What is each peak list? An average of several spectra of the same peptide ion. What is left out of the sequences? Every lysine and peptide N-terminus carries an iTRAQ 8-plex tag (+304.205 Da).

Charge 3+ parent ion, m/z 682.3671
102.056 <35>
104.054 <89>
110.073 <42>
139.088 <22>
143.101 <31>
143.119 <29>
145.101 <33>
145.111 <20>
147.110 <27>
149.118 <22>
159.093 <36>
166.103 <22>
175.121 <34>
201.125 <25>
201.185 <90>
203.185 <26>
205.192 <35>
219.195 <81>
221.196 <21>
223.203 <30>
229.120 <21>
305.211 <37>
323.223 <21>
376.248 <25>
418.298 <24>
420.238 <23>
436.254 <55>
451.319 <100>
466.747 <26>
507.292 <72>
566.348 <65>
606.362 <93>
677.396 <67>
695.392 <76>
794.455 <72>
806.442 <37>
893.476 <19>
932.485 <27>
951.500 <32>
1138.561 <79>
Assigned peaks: 451.32 = y1 | 606.36 = b3 | 104.05 = immonium M | 1138.56 = b9 | 695.39 = y3 | 507.29 = b2 | 794.46 = y4 | 677.40 = b4 | 566.35 = y2 | 436.25 = b1 | 806.44 = b5 | 305.21 = intact tag | 102.06 = immonium E | 932.49 = b7-H2O | 201.13 = int(VE-CO) | 229.12 = int(VE) | 893.48 = b6
Top candidate: MAVAESGMGIVEDK (0.99)
Modified residues: only the fixed ones; Formula: C73[13C]14H149N21[15N]2O28S2; Calculated mass: 2044.0794 Da; Cleavages seen: 11 of 13; Protein: Bifunctional aldehyde-alcohol dehydrogenase AdhE (adhE, P0A9Q7); Protein positions: 52-65; Species: Escherichia coli

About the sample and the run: Species of origin: Escherichia coli. Fragmentation | HCD.